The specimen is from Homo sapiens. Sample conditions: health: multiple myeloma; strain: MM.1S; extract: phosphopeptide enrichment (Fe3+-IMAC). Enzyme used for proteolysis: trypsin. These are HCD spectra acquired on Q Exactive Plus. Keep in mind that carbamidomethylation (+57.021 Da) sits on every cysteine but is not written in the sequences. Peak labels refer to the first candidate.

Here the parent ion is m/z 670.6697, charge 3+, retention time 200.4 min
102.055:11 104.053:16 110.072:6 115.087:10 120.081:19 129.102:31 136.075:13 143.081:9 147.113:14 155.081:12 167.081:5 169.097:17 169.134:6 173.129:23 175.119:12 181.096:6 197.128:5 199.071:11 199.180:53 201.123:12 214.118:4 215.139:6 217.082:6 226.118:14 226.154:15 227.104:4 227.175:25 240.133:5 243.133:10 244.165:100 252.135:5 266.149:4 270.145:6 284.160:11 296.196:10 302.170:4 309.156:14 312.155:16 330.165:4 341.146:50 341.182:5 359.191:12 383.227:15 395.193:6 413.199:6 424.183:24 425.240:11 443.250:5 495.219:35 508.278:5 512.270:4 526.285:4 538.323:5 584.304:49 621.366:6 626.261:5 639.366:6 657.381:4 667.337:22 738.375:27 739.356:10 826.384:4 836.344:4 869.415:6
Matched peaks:
- y1, 147.113
- y2, 244.165
- y3, 359.191
- y5, 584.304
- b2, 227.175
- b4, 443.250
- b6, 657.381
- y1-H2O, 129.102
- y2-H2O, 226.154
- y3-H2O, 341.182
- y6-H3PO4, 667.337
- y7-H3PO4, 738.375
- y8-H3PO4, 869.415
- b4-H2O, 425.240
- b5-H2O, 538.323
- b6-H2O, 639.366
- a2, 199.180
- int(SI-CO), 173.129
- int(IT-H2O), 197.128
- int(ES-H2O), 199.071
- int(SI), 201.123
- int(IT), 215.139
- int(ES), 217.082
- int(PQ), 226.118
- int(LE), 243.133
- int(SIT-H2O), 284.160
- int(SIT), 302.170
- int(LES-H2O), 312.155
- int(LES), 330.165
- int(PQD), 341.146
- immonium E, 102.055
- immonium M, 104.053
Candidate: ILESITVSSLMAT[+79.9663]PQDPK
Reliability: highly likely
Modifications: phosphorylation on T13
Calculated monoisotopic mass: 2008.9792 Da
Precursor mass error: +4.0 ppm
Explained intensity: 67%
Bonds covered: 7 of 17
Species: Homo sapiens
Neutral mass: 2008.987 Da
Order taken from the database: E3-S4, I5-T6, V7-T13, P14-Q15